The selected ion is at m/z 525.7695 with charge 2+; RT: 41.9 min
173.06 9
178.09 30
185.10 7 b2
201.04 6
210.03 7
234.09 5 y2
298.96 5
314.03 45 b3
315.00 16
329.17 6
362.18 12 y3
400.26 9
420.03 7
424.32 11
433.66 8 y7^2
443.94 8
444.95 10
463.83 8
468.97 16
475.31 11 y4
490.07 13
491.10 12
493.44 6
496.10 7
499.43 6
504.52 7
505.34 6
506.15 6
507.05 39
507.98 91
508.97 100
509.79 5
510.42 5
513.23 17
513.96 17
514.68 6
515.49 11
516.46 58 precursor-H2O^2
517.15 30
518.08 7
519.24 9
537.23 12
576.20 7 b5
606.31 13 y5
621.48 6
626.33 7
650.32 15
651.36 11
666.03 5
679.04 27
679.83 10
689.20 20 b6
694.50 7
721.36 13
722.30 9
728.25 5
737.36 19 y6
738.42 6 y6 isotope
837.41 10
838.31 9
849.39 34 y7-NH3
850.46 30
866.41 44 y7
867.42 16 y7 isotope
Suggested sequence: AIEMMLQSK 0.99
Theoretical neutral mass: 1049.5249 Da | Precursor error: -0.5 ppm | Explained intensity: 30%

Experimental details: Enzyme: trypsin. Ions fragmented via CID. Fragments were measured at unit resolution, so match them within 0.5 m/z.